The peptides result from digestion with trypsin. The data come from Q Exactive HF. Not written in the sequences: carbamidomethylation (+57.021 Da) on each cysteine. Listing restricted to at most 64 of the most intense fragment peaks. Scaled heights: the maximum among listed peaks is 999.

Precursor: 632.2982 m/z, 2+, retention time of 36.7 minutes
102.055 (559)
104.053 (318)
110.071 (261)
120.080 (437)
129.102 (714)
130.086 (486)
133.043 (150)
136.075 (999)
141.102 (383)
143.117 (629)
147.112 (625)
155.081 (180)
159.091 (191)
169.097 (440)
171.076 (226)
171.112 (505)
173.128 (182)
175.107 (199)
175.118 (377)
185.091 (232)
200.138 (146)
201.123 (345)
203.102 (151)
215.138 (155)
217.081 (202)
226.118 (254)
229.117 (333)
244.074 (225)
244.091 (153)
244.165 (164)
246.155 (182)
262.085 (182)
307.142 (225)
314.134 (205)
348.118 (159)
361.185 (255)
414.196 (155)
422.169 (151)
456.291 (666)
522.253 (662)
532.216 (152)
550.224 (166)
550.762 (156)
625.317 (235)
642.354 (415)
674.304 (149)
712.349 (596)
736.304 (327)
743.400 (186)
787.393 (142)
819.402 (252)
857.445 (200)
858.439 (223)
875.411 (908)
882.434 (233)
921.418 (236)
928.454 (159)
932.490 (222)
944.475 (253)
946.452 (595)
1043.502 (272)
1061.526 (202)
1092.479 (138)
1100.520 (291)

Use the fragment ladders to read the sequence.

The precursor ion at m/z 632.2982 carries charge 2+, so its neutral mass is 1262.582 Da.

For the y series, read from the C-terminus and start from water plus a proton (19.018):
y1 147.112: +128.094 = K
y? 625.317: +478.205 = a gap, left open
y? 712.349: +87.032 = S
y? 875.411: +163.062 = Y
y? 946.452: +71.041 = A
y? 1043.502: +97.050 = P
y? 1100.520: +57.018 = G
Spacing between the final y ion and MH+: 163.07 = Y

Combined: YGPAYS(478.205 Da)K. These steps give only the mass of each gap.

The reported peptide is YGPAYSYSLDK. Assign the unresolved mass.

478.205 Da is YSLD, whose residues add up to 478.206.
Its calculated mass is 1262.582 Da, and the precursor gives 1262.582.

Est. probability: 99%
Peak assignments:
mz,ion
136.075,imm. Y
875.411,y7
129.102,y1-18
522.253,y9^2
147.112,y1
712.349,y6
946.452,y8
130.086,y1-17
1100.520,y10
1043.502,y9
226.118,int GPA
625.317,y5
550.762,y10^2